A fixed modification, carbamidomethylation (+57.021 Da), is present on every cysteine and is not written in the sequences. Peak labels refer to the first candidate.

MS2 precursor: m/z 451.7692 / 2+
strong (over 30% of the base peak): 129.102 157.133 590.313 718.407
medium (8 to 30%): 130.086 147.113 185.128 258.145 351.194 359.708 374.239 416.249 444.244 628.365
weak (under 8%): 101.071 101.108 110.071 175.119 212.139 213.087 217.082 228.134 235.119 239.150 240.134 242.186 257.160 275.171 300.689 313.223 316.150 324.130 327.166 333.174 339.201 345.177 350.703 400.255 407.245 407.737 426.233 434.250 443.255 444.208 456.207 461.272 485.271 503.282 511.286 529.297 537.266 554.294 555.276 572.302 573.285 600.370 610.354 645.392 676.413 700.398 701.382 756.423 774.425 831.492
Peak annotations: y1 +K 147.113, y2 +Q 275.171, y3 +V 374.239, y4 +E 503.282, y5 +S 590.313, y6 +K 718.407, y6^2+ 359.708, y7 +L 831.492, y7^2+ 416.249, b2 +AL 185.128, b3 +K 313.223, b4 +S 400.255, b5 +E 529.297, b6 +V 628.365, b7 +Q 756.423, y1-18 129.102, y1-17 130.086, y2-18 257.160, y2-17 258.145, y4-18 485.271, y5-18 572.302, y5-17 573.285, y6-18 700.398, y6-17 701.382, y6-18^2+ 350.703, y6-17^2+ 351.194, y7-18^2+ 407.245, y7-17^2+ 407.737, b5-18 511.286, b6-18 610.354, a2 157.133, a6 600.370, prec-17^2+ 443.255, int(SE) 217.082, int(VQ) 228.134, int(LK) 242.186, int(SEV) 316.150, int(KSE-18) 327.166, int(KSE) 345.177, int(SEVQ) 444.208, int(KSEV) 444.244, Q immonium 101.071, K immonium 101.108
Match: ALKSEVQK - very high
Modifications: none | Matched intensity: 92% | Bonds covered: 7 of 7 | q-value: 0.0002 | Source protein: Kinectin (KTN1, Q86UP2) | Taxon: Homo sapiens | Neutral mass: 901.524 Da | Stretches of unproven order: none

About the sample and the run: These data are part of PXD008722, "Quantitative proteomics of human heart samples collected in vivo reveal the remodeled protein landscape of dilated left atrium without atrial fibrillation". The sample originates from Homo sapiens. Experimental condition: material: right atrium biopsy; clinical group: mitral valve regurgitation; fraction: 11. Cleaved with trypsin. Instrument: Q Exactive; fragmentation: HCD.